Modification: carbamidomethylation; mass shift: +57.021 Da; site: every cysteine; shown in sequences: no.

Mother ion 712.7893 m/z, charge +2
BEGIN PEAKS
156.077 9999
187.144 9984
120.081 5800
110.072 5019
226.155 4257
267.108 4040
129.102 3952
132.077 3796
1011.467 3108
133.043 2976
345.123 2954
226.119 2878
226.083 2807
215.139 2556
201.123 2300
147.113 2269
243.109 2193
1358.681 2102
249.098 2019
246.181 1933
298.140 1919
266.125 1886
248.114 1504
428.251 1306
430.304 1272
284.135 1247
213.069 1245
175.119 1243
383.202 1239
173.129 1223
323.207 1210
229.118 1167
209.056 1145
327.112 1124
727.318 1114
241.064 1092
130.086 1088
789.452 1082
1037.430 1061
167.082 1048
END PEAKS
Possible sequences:
1. CPSCFENFVQH, probability 80%
Measured neutral mass: 1423.564 Da
Ions assigned:
BEGIN PEAKS
156.077 9999 [y_1]
187.144 9984 [?]
120.081 5800 [immonium F]
110.072 5019 [immonium H]
226.155 4257 [?]
267.108 4040 [y_2-NH3]
129.102 3952 [?]
132.077 3796 [?]
1011.467 3108 [?]
133.043 2976 [a_1]
345.123 2954 [b_3]
226.119 2878 [?]
226.083 2807 [?]
215.139 2556 [?]
201.123 2300 [?]
147.113 2269 [?]
243.109 2193 [?]
1358.681 2102 [?]
249.098 2019 [?]
246.181 1933 [?]
298.140 1919 [?]
266.125 1886 [y_2-H2O]
248.114 1504 [?]
428.251 1306 [?]
430.304 1272 [?]
284.135 1247 [y_2]
213.069 1245 [?]
175.119 1243 [?]
383.202 1239 [y_3]
173.129 1223 [?]
323.207 1210 [?]
229.118 1167 [?]
209.056 1145 [?]
327.112 1124 [b_3-H2O]
727.318 1114 [?]
241.064 1092 [?]
130.086 1088 [?]
789.452 1082 [?]
1037.430 1061 [?]
167.082 1048 [?]
END PEAKS

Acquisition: The study covers Spodoptera frugiperda and Trichoplusia ni. Conditions of this sample: strain: Sf21; material: cells; extract: tryptic peptides, high pH reversed-phase prefractionated; method: MaxQuant Andromeda peak list, HCD FTMS. Cleaved with trypsin. Note that fragments of known charge are reported as if singly charged.